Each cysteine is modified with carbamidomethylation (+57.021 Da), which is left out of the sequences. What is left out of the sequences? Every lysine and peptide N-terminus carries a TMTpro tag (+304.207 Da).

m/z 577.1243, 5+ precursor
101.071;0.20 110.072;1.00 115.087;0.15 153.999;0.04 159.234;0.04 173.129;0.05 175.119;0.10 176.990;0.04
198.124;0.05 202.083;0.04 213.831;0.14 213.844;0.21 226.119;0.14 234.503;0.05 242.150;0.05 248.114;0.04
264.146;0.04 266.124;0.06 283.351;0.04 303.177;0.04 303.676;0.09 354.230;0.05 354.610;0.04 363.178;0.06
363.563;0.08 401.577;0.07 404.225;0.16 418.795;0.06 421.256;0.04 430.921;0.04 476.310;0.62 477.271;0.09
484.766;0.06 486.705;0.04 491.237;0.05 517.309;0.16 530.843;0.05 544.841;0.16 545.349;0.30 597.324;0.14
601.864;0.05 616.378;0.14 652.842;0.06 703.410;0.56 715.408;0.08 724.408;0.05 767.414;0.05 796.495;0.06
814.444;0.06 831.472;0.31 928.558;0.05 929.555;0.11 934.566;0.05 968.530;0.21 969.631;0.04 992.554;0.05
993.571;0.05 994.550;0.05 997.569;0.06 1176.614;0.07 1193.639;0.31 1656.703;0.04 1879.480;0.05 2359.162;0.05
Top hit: KVDHNSASLQPQHQSVITQR
Est. probability: 0.99
PTMs: only the fixed ones
Mass error: +1.2 ppm
Share of listed intensity explained: 69%
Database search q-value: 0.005
Source protein: Zinc finger protein 608 (ZNF608, Q9ULD9)
Residues: 1051-1070
Species: Homo sapiens
Observed mass: 2880.585 Da
Order taken from the database: K1-V2, S6-S8, L9-Q10, P11-Q12
Ion assignments: 110.072 (immonium H); 476.310 (b3^2+); 703.410 (y6); 1193.639 (y10); 831.472 (y7); 968.530 (y8); 101.071 (immonium Q); 544.841 (b4^2+); 517.309 (y4); 404.225 (y3); 616.378 (y5); 226.119 (QP internal); 597.324 (y10^2+); 175.119 (y1); 715.408 (b8-H2O^2+); 363.563 (b4^3+); 401.577 (b5^3+); 1176.614 (y10-NH3); 363.178 (PQH internal); 652.842 (y11-NH3^2+); 814.444 (y7-NH3); 484.766 (y8^2+); 418.795 (b2^2+); 266.124 (QH internal); 601.864 (b5^2+); 724.408 (b8^2+); 198.124 (QP-CO internal); 242.150 (LQ internal); 491.237 (QPQH internal); 202.083 (NS internal); 303.177 (y2)

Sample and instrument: Organism(s): Homo sapiens. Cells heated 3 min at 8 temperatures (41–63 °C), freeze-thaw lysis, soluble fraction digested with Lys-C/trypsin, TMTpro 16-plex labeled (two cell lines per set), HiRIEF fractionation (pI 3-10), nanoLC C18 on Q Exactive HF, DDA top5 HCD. Recorded for this sample: material: cells; health: childhood B cell precursor acute lymphoblastic leukemia; extract: soluble protein after heat treatment; fraction: 56. Proteins were digested with trypsin. Fragmentation by HCD; spectra measured on Q Exactive HF.